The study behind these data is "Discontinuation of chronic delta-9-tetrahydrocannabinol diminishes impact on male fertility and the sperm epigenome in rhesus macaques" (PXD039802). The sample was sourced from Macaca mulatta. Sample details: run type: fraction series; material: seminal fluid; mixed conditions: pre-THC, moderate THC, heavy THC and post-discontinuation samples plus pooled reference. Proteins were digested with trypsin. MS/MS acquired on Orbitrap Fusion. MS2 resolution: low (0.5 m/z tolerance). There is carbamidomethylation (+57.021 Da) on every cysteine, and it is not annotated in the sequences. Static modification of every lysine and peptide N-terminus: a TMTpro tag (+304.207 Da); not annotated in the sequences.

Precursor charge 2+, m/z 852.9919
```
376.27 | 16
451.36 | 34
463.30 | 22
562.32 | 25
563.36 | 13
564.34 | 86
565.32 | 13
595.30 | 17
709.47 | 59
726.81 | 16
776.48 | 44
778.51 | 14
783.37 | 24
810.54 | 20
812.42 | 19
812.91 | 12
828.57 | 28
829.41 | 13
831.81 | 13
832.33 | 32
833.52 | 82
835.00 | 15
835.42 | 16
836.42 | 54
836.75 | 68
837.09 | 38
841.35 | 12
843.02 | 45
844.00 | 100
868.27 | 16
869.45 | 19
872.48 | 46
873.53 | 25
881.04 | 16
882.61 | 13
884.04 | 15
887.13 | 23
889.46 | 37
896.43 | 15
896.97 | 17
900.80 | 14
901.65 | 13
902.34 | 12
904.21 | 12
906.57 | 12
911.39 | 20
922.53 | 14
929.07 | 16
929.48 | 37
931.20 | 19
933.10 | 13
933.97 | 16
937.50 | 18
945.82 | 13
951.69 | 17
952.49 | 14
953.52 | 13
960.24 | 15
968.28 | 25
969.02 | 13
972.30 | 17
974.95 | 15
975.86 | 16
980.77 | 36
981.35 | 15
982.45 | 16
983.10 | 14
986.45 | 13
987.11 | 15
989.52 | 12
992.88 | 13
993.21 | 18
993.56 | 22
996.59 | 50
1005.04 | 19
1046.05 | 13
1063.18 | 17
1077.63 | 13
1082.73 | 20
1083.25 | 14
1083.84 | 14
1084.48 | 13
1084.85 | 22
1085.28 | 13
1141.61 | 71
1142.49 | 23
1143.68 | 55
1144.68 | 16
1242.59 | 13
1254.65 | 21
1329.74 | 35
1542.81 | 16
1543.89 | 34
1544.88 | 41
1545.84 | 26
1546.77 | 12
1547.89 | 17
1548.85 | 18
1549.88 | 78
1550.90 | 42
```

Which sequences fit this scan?
* ASVFYGPDLK: 99%

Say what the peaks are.
376.27 [b1], 451.36 [y1], 463.30 [b2], 562.32 [b3], 564.34 [y2], 565.32 [y2 M+1], 709.47 [b4], 776.48 [y4], 833.52 [y5], 844.00 [p-H2O^2+], 872.48 [b5], 873.53 [b5 M+1], 929.48 [b6], 996.59 [y6], 1141.61 [b8], 1142.49 [b8 M+1], 1143.68 [y7], 1144.68 [y7 M+1], 1242.59 [y8], 1254.65 [b9], 1329.74 [y9]

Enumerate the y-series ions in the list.
y1, y2, y4, y5, y6, y7, y8 and y9.

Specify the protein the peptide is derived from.
Plasma kallikrein-like protein 4 (EGK_12842, G7NPW3), residues 23 to 32; number of other genes with the same peptide: 1.